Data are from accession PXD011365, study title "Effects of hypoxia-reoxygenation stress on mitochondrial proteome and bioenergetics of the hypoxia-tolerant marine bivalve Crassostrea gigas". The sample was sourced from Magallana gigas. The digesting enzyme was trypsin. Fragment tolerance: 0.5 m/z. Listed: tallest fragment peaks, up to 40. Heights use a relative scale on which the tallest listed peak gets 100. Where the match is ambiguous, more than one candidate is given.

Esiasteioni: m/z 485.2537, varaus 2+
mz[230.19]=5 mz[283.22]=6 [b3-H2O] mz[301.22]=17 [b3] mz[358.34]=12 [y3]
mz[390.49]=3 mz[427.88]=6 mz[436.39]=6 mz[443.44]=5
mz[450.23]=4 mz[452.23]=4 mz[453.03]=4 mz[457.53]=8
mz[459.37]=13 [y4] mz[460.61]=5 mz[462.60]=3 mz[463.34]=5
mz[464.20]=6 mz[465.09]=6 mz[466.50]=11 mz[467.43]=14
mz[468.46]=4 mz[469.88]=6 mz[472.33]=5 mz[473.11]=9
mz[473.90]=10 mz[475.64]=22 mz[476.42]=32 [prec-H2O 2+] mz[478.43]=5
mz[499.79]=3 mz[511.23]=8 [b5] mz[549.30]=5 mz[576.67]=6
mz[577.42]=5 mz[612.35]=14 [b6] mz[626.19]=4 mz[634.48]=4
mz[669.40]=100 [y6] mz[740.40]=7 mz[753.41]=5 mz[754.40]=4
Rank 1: DGQPLTPNK (confidence 99%)
Modifications: none | Molecular formula: C41H68N12O15 | Monoisotopic mass: 968.4927 Da | Precursor error: +0.1 ppm | Matched intensity: 51% | Bond coverage: 3 of 8 | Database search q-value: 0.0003 | Order not shown by the fragments: D1-Q3, P4-L5, P7-K9